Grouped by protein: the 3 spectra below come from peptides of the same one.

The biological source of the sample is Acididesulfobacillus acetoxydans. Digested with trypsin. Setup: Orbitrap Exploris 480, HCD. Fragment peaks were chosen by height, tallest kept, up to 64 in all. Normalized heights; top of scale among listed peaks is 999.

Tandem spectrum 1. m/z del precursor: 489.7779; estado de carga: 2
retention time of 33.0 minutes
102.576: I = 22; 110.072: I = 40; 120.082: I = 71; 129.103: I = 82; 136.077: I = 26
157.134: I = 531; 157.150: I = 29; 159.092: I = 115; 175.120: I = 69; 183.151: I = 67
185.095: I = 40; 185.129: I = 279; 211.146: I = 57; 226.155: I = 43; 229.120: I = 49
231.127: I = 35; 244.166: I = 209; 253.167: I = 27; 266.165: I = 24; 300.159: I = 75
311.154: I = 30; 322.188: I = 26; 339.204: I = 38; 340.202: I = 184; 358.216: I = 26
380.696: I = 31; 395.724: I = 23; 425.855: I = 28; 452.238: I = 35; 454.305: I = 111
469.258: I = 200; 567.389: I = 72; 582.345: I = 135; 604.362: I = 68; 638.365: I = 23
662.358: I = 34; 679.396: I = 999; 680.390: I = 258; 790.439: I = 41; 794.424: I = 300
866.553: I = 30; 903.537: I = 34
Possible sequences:
#1 ALDPLFFR (confident, 99%)
Fragment matches:
| m/z | ion |
|---|---|
| 120.082 | F immonium |
| 157.134 | a2 |
| 175.120 | y1 |
| 183.151 | internal PL-CO |
| 185.129 | b2 |
| 211.146 | internal PL |
| 229.120 | internal LD |
| 300.159 | b3 |
| 322.188 | y2 |
| 340.202 | y5^2+ |
| 358.216 | internal PLF |
| 469.258 | y3 |
| 582.345 | y4 |
| 679.396 | y5 |
| 794.424 | y6 |
Further peaks fit a co-eluting peptide: KHPGIAWLLPIPK, charge 3, m/z 490.64; its peaks: y2 244.166, y4 454.305, y5 567.389, b6 604.362, b7 790.439, y7 866.553

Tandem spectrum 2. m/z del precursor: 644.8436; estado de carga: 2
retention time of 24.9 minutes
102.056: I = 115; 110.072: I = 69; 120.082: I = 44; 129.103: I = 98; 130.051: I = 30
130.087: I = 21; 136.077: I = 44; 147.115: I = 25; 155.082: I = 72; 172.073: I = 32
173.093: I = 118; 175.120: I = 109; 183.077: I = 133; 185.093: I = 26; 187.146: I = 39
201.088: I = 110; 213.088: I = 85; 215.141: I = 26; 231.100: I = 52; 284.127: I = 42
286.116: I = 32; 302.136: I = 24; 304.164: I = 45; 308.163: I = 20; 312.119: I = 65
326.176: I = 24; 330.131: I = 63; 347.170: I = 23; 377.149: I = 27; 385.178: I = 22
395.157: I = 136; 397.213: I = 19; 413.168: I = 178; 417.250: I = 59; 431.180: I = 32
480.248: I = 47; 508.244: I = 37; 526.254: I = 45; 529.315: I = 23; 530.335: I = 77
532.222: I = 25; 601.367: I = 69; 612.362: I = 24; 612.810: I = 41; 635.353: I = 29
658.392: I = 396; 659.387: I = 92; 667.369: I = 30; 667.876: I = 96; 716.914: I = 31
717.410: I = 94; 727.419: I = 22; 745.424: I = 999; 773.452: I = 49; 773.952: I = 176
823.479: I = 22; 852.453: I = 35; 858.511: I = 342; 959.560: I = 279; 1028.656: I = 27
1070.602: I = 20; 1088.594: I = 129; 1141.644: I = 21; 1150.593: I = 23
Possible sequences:
#1 EAETLSGALLER (confident, 99%)
Fragment matches:
| m/z | ion |
|---|---|
| 102.056 | a1 |
| 173.093 | a2 |
| 175.120 | y1 |
| 183.077 | b2-H2O |
| 187.146 | internal TL-CO |
| 201.088 | b2 |
| 213.088 | internal ET-H2O |
| 215.141 | internal TL |
| 231.100 | internal ET |
| 302.136 | a3 |
| 304.164 | y2 |
| 312.119 | b3-H2O |
| 330.131 | b3 |
| 413.168 | b4-H2O |
| 417.250 | y3 |
| 431.180 | b4 |
| 526.254 | b5-H2O |
| 530.335 | y4 |
| 601.367 | y5 |
| 658.392 | y6 |
| 727.419 | y7-H2O |
| 745.424 | y7 |
| 858.511 | y8 |
| 959.560 | y9 |
| 1070.602 | y10-H2O |
| 1088.594 | y10 |

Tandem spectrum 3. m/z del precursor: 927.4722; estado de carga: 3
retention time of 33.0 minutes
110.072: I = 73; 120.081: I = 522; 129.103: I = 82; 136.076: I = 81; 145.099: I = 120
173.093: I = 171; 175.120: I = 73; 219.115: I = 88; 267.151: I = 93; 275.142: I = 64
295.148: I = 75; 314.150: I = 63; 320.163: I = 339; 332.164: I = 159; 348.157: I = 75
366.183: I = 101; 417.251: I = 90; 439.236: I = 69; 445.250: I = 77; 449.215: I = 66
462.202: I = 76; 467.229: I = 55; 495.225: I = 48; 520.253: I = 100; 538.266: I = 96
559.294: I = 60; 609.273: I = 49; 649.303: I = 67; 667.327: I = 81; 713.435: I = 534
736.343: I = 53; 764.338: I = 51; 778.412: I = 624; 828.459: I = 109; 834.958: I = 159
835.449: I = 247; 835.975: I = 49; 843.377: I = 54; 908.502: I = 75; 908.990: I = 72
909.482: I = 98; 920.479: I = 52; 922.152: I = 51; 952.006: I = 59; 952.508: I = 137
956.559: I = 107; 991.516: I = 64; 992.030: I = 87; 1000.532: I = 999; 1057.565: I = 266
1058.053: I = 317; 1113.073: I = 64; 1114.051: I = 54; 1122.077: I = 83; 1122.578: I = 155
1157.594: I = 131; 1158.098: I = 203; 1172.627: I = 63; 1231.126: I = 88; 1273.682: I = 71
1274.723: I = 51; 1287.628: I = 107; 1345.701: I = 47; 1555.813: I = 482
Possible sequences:
#1 TAFFAENPSFLPNATTDKDPTLNLR (confident, 99%)
Fragment matches:
| m/z | ion |
|---|---|
| 120.081 | F immonium |
| 145.099 | a2 |
| 173.093 | b2 |
| 175.120 | y1 |
| 219.115 | internal AF |
| 267.151 | internal FF-CO |
| 295.148 | internal FF |
| 314.150 | internal PSF-H2O |
| 320.163 | b3 |
| 332.164 | internal PSF |
| 348.157 | internal FAE |
| 366.183 | internal AFF |
| 439.236 | a4 |
| 445.250 | internal PSFL |
| 462.202 | internal FAEN |
| 467.229 | b4 |
| 495.225 | internal FFAE |
| 520.253 | b5-H2O |
| 538.266 | b5 |
| 649.303 | b6-H2O |
| 713.435 | y6 |
| 764.338 | b7-NH3 |
| 778.412 | y14^2+ |
| 828.459 | y7 |
| 834.958 | y15^2+ |
| 952.006 | y17^2+ |
| 956.559 | y8 |
| 991.516 | y18-H2O^2+ |
| 992.030 | y18-NH3^2+ |
| 1000.532 | y18^2+ |
| 1057.565 | y19^2+ |
| 1113.073 | y20-H2O^2+ |
| 1122.077 | y20^2+ |
| 1122.578 | y20^2+ iso1 |
| 1157.594 | y21^2+ |
| 1158.098 | y21^2+ iso1 |
| 1172.627 | y10 |
| 1231.126 | y22^2+ |
| 1273.682 | y11 |
| 1555.813 | y14 |

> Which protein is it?
CRISPR-associated protein, Cmr3 (DEACI_0432, A0A8S0Y4A1).

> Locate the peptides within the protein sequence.
ALDPLFFR (7-14), TAFFAENPSFLPNATTDKDPTLNLR (44-68), EAETLSGALLER (127-138).

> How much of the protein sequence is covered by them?
The peptides cover 45 of the 361 residues, i.e. 12%.